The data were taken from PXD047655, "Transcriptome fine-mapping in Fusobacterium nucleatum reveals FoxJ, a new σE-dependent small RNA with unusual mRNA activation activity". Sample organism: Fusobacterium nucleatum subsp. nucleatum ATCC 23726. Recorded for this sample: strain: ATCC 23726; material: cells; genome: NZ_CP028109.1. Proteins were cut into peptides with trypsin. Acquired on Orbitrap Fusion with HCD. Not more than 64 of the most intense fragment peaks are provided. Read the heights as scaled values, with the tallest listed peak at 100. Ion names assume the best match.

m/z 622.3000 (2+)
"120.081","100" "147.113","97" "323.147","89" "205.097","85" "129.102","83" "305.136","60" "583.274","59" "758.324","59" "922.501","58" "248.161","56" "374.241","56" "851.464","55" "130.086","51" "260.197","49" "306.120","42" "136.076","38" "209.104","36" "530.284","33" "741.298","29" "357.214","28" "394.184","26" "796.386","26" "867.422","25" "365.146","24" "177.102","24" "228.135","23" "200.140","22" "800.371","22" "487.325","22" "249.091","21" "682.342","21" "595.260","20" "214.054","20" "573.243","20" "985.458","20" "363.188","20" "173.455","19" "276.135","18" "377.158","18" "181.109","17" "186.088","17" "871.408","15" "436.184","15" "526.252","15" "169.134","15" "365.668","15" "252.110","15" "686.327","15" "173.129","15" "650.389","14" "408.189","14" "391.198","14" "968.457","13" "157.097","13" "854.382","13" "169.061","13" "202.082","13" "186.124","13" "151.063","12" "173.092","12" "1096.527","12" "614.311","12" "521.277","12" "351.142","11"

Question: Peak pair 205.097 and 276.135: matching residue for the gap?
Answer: The observed gap, 71.038, agrees with the residue mass of alanine (A), 71.037.

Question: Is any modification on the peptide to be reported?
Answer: Modifications to report: none.

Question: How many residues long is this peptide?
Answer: Residues: 12.

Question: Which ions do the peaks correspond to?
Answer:
147.113 y1 +K
248.161 y2 +T
363.188 y3 +D
526.252 y4 +Y
583.274 y5 +G
682.342 y6 +V
796.386 y7 +N
867.422 y8 +A
1096.527 y11 +GAT
205.097 b2 +FG
276.135 b3 +A
129.102 y1-H2O
130.086 y1-NH3
177.102 a2
120.081 imm F
136.076 imm Y

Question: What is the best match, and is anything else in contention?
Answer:
1. FGATANVGYDTK - 99%
Probable second peptide in the scan: ANHASNYLNLK, 2+, precursor 622.82. Ions: b2 186.088, y2 260.197, b3 323.147, y3 374.241, b4 394.184, y4 487.325, b6 595.260, y5 650.389, b7 758.324, y7 851.464, b8 871.408, y8 922.501